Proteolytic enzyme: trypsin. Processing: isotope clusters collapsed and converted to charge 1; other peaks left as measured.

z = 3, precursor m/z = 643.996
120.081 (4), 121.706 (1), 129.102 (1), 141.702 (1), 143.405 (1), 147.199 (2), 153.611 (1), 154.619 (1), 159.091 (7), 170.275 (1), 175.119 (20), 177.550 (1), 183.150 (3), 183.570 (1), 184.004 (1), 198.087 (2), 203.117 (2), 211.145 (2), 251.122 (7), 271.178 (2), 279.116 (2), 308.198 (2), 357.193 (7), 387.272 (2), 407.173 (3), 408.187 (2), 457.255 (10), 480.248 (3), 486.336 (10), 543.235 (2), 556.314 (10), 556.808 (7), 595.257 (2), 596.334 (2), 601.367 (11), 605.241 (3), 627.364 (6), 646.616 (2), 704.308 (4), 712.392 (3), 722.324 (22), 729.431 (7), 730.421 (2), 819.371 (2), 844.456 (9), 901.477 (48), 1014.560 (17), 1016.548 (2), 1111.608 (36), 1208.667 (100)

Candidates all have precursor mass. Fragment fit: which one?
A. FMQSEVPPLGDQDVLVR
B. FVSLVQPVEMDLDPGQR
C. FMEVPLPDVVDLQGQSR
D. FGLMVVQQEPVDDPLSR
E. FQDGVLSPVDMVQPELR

A, peptide FMQSEVPPLGDQDVLVR. The b and y ions that match come to 15 for A, 2 for B, 3 for C, 1 for D and 1 for E.

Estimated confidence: 99%
Assigned peaks: 175.119 y1, 387.272 y3, 486.336 y4, 601.367 y5, 729.431 y6, 844.456 y7, 901.477 y8, 1014.560 y9, 1111.608 y10, 556.314 y10^2, 1208.667 y11, 279.116 b2, 407.173 b3, 722.324 b6, 819.371 b7, 712.392 y6-NH3, 605.241 b5-H2O, 704.308 b6-H2O, 251.122 a2, 183.150 int(PL-CO), 211.145 int(PL), 308.198 int(PPL), 480.248 int(PPLGD), 120.081 immonium F